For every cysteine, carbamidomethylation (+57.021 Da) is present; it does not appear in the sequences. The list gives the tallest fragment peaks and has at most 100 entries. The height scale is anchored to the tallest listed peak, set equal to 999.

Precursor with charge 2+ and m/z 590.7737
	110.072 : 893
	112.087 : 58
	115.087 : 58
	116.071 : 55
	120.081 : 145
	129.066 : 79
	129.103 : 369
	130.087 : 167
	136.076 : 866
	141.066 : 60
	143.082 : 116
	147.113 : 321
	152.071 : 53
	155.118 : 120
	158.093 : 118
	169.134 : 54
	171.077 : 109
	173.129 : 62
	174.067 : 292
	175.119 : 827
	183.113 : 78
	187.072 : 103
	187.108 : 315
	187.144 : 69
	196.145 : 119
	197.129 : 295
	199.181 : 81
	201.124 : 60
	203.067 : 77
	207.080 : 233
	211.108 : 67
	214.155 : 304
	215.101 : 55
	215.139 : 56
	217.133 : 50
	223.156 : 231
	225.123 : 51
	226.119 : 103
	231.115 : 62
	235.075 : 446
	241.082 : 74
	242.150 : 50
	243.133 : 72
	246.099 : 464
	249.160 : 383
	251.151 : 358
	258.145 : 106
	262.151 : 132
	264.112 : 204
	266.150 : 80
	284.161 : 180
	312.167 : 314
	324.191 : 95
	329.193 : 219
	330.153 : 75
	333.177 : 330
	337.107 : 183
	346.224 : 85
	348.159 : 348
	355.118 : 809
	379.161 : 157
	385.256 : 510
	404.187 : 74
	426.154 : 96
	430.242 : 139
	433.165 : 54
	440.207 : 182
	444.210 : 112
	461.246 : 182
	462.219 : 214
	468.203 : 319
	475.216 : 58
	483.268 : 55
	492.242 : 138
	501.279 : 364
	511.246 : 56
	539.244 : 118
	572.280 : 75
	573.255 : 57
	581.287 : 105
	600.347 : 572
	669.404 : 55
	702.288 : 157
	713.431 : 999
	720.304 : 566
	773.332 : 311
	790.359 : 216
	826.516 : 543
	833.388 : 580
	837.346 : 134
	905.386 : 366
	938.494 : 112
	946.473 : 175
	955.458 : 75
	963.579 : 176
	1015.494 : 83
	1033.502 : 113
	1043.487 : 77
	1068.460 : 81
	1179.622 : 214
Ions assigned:
y1: 147.11
y3: 333.18
y4: 462.22
y6: 720.30
y7: 833.39
y8: 946.47
y9: 1033.50
b2: 235.08
b3: 348.16
b4: 461.25
b8: 905.39
y1-H2O: 129.10
y1-NH3: 130.09
y2-H2O: 258.15
y4-H2O: 444.21
y5-H2O: 573.26
y6-H2O: 702.29
y9-H2O: 1015.49
b2-CH4SO: 171.08
b3-CH4SO: 284.16
b5-H2O: 572.28
a2: 207.08
Peptide: M[Oxidation]SLIEEEGEK, 99%
Modifications: oxidation on M1; Elemental formula: C48H81N11O21S; Calculated monoisotopic mass: 1179.5329 Da; Precursor mass error: -0.1 ppm; Explained intensity: 25%; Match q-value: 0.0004; Observed mass: 1179.533 Da; Order taken from the database: none

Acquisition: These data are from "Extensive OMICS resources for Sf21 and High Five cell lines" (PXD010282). Organisms in this study: Spodoptera frugiperda and Trichoplusia ni. Recorded for this sample: strain: Sf21; material: cells; extract: tryptic peptides, high pH reversed-phase prefractionated; method: MaxQuant Andromeda peak list, HCD FTMS. Proteolytic enzyme: trypsin. Charge deconvolution was applied to those fragments whose charge was readable.